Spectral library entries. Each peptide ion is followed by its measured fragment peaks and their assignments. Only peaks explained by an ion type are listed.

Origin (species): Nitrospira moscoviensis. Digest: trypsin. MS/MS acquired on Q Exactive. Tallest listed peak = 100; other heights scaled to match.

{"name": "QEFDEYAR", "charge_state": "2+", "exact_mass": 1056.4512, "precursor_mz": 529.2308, "moz": [800.343, 653.281, 538.257, 409.216, 246.155, 241.078, 240.097, 230.113, 175.118, 120.081, 102.055, 101.071, 88.040, 84.045], "RelativeIntensity": [31, 44, 47, 31, 20, 17, 18, 25, 61, 100, 29, 24, 17, 24], "assignment": ["y6", "y5", "y4", "y3", "y2", "b2-NH3", "b2-H2O", "a2", "y1", "immonium F", "immonium E", "a1", "immonium D", "immonium E-H2O"]}
Confidence in the match: 0.99

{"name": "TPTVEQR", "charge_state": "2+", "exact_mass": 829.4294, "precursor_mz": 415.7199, "moz": [729.386, 632.333, 531.286, 432.218, 365.196, 303.176, 300.154, 286.148, 201.123, 199.107, 183.112, 181.096, 175.118, 173.128, 171.112, 158.092, 112.087, 101.071, 84.045, 74.060, 72.081, 70.066], "RelativeIntensity": [4, 32, 24, 21, 28, 22, 3, 4, 5, 21, 5, 5, 18, 10, 35, 4, 3, 4, 10, 27, 9, 100], "assignment": ["y6", "y5", "y4", "y3", "y6^2+", "y2", "b3", "y2-NH3", "TV internal", "b2", "TV-H2O internal", "b2-H2O", "y1", "TV-CO internal", "a2", "y1-NH3", "immonium R-NH3", "immonium Q", "immonium E-H2O", "a1", "immonium V", "immonium P"]}
Confidence in the match: 0.99

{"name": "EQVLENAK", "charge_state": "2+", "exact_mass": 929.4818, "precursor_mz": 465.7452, "moz": [784.414, 673.383, 574.316, 461.232, 443.222, 428.210, 392.220, 357.175, 339.164, 332.191, 315.164, 315.128, 258.107, 244.092, 243.133, 241.079, 240.096, 218.148, 213.158, 200.138, 185.164, 147.112, 130.085, 129.101, 102.055, 86.096, 84.081, 84.044, 72.081], "RelativeIntensity": [5, 32, 67, 46, 23, 6, 8, 17, 21, 44, 16, 6, 21, 5, 11, 8, 100, 26, 11, 7, 14, 28, 8, 25, 40, 59, 13, 67, 95], "assignment": ["y7-NH3", "y6", "y5", "y4", "y4-H2O", "LENA internal", "y7-H2O^2+", "b3", "b3-H2O", "y3", "y3-NH3", "ENA internal", "b2", "EN internal", "LE internal", "b2-NH3", "b2-H2O", "y2", "VL internal", "y2-H2O", "VL-CO internal", "y1", "y1-NH3", "y1-H2O", "a1", "immonium L/I", "immonium K-NH3", "immonium E-H2O", "immonium V"]}
Confidence in the match: 0.99

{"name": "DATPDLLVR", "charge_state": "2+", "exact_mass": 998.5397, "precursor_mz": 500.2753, "moz": [813.474, 712.432, 695.405, 615.380, 439.254, 398.236, 387.270, 356.719, 326.169, 288.118, 274.186, 270.107, 260.123, 257.160, 213.086, 187.070, 185.091, 175.118, 159.076, 158.092, 88.039, 86.097, 74.060, 72.081, 70.066], "RelativeIntensity": [6, 100, 4, 45, 7, 8, 19, 55, 18, 16, 13, 6, 5, 4, 21, 80, 9, 33, 68, 4, 7, 12, 45, 4, 61], "assignment": ["y7", "y6", "y6-NH3", "y5", "PDLL internal", "y7-H2O^2+", "y3", "y6^2+", "PDL internal", "b3", "y2", "b3-H2O", "a3", "y2-NH3", "PD internal", "b2", "PD-CO internal", "y1", "a2", "y1-NH3", "a1", "immonium L/I", "immonium T", "immonium V", "immonium P"]}
Confidence in the match: 0.99

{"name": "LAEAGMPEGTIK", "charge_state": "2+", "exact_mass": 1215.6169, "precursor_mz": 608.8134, "moz": [1103.538, 1032.496, 903.451, 832.419, 775.402, 644.358, 626.347, 498.256, 418.263, 400.252, 322.683, 314.170, 284.123, 272.122, 260.196, 258.107, 227.101, 201.086, 185.128, 183.076, 173.091, 157.133, 147.112, 130.086, 129.102, 104.053, 102.055, 86.097], "RelativeIntensity": [7, 13, 21, 28, 7, 92, 10, 7, 18, 6, 10, 19, 9, 9, 5, 10, 10, 25, 88, 5, 15, 81, 10, 6, 9, 11, 15, 100], "assignment": ["y11", "y10", "y9", "y8", "y7", "y6", "y6-H2O", "PEGTI internal", "y4", "y4-H2O", "y6^2+", "b3", "PEG internal", "AEA internal", "y2", "EAG internal", "PE internal", "AE internal", "b2", "AE-H2O internal", "AE-CO internal", "a2", "y1", "y1-NH3", "y1-H2O", "immonium M", "immonium E", "immonium L/I"]}
Confidence in the match: 0.99